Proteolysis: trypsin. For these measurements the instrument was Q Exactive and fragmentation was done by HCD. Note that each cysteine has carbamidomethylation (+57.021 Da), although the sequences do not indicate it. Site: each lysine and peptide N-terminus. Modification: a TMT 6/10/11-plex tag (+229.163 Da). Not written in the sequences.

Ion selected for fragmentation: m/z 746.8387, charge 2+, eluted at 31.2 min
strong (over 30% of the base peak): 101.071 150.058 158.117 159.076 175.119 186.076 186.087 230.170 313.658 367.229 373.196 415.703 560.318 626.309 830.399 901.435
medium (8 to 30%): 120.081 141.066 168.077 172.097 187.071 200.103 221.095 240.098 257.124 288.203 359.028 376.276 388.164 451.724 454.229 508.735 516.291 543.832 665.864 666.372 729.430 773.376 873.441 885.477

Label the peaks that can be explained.
ion	m/z
y1 +M	150.06
y2 +A	221.10
b1 +H	367.23
b4 +SGD	626.31
b5 +F	773.38
b6 +G	830.40
b6++	415.70
b7 +A	901.44
b8++ +D	508.74
y4-H2O	388.16
a7	873.44
AQG internal	257.12
imm(Q)	101.07
imm(F)	120.08
intact tag	230.17

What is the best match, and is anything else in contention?
HSGDFGADAQGAM
Match confidence: 0.99

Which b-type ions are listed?
b1, b4, b5, b6, b7 and b8.

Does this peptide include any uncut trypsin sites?
No missed cleavages.